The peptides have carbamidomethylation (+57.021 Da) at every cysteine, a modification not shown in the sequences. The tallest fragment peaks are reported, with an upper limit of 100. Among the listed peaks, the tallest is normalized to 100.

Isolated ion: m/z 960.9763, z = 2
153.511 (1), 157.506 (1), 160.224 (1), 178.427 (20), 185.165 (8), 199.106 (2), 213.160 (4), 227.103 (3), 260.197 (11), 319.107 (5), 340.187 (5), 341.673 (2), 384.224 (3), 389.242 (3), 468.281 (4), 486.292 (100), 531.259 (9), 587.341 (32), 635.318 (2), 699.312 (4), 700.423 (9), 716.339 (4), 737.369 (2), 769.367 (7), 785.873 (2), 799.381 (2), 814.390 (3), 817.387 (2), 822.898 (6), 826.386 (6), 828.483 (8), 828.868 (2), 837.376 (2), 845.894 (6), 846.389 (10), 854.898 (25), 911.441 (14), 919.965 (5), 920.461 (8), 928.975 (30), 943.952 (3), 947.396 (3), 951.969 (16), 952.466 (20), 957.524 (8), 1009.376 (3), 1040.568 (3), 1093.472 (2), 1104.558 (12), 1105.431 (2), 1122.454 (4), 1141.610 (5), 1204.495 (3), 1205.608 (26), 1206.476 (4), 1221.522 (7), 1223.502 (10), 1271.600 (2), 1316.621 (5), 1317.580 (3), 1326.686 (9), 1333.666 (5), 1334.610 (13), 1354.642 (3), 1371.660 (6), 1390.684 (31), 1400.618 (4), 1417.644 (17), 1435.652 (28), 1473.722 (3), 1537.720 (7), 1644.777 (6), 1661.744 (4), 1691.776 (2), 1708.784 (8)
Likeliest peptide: VIGNM[Oxidation]GQTM[Oxidation]EQLTPELK, 0.99
Elemental formula: C80H137N21O29S2 | Calculated monoisotopic mass: 1919.9333 Da | Intensity explained: 85% | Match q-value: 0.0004 | Species: Homo sapiens | Neutral mass: 1919.938 Da
Labelled peaks: 185.165 a2 | 199.106 internal-TP | 213.160 b2 | 227.103 internal-PE | 260.197 y2 | 319.107 internal-GNM[Oxidation] | 340.187 internal-PEL | 384.224 b4 | 389.242 y3 | 468.281 y4-H2O | 486.292 y4 | 531.259 b5 | 587.341 y5 | 699.312 b7-NH3 | 700.423 y6 | 716.339 b7 | 737.369 y13-CH4SO^2+ | 769.367 y13^2+ | 799.381 b8-H2O | 817.387 b8 | 822.898 y15-CH4SO^2+ | 826.386 y14^2+ | 828.483 y7 | 845.894 y15-H2O^2+ | 846.389 y15-NH3^2+ | 854.898 y15^2+ | 911.441 y16^2+ | 928.975 precursor-CH4SO^2+ | 947.396 b9-NH3 | 951.969 precursor-H2O^2+ | 952.466 precursor-NH3^2+ | 957.524 y8 | 1040.568 y9-CH4SO | 1093.472 b10 | 1104.558 y9 | 1141.610 y10-CH4SO | 1204.495 b11-NH3 | 1205.608 y10 | 1221.522 b11 | 1317.580 b12-NH3 | 1326.686 y12-CH4SO | 1333.666 y11 | 1334.610 b12 | 1371.660 b13-CH4SO | 1390.684 y12 | 1417.644 b13-H2O | 1435.652 b13 | 1473.722 y13-CH4SO | 1537.720 y13 | 1661.744 b15 | 1708.784 y15

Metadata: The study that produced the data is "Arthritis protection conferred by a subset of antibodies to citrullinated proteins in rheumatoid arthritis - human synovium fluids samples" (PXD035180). organism=Homo sapiens. Experimental condition: material: synovial fluid, immunoprecipitated; clinical group: rheumatoid arthritis. The peptides come from proteins digested with trypsin. Fragmentation: HCD; instrument: Orbitrap Fusion Lumos.